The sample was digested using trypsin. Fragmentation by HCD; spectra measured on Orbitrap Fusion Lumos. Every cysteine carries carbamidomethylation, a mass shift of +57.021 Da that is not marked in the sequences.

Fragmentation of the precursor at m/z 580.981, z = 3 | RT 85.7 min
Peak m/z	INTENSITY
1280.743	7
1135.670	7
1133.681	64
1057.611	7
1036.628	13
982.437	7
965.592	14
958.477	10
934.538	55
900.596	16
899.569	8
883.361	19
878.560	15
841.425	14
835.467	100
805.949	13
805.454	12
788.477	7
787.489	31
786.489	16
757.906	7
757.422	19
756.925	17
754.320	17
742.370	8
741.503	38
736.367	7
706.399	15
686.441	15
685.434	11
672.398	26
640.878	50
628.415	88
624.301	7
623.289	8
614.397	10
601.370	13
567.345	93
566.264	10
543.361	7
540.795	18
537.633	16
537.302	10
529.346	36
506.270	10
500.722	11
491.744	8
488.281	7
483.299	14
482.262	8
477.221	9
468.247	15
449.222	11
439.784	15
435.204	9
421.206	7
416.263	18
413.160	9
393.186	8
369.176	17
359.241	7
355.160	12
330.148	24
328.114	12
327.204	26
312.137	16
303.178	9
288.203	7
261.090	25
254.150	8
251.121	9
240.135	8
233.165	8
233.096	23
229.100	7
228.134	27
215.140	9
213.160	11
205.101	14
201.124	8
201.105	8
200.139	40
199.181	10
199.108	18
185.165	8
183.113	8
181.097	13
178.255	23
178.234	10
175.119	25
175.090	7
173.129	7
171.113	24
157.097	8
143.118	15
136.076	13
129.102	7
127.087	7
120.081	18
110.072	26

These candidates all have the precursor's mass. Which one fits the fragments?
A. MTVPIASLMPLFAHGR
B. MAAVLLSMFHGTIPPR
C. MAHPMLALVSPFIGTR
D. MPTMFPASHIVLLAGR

D: MPTMFPASHIVLLAGR. Number of matched b and y ions: 3 for A, 2 for B, 2 for C and 21 for D.

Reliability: confident
Interpreted peaks: 110.072 is Imm-H | 120.081 is Imm-F | 175.119 is y(1) | 201.105 is a(2) | 229.100 is b(2) | 303.178 is y(3) | 312.137 is b(3)-18 | 330.148 is b(3) | 393.186 is int(PASH) | 416.263 is y(4) | 439.784 is y(8)^2 | 477.221 is int(PTMF) | 483.299 is y(9)^2 | 500.722 is b(9)^2 | 506.270 is int(PASHI) | 529.346 is y(5) | 537.302 is y(15)^3 | 537.633 is y(15)^3 13C | 567.345 is y(11)^2 | 628.415 is y(6) | 640.878 is y(12)^2 | 706.399 is y(13)^2 | 741.503 is y(7) | 756.925 is y(14)^2 | 757.422 is y(14)^2 13C | 805.454 is y(15)^2 | 805.949 is y(15)^2 13C | 878.560 is y(8) | 965.592 is y(9) | 982.437 is b(9)-18 | 1036.628 is y(10) | 1133.681 is y(11) | 1280.743 is y(12)
Probable second peptide in the scan: MEITAAIAALR (2+, m/z 580.33): 261.090 is b(2) | 288.203 is y(2) | 359.241 is y(3) | 543.361 is y(5) | 614.397 is y(6) | 685.434 is y(7) | 786.489 is y(8) | 899.569 is y(9)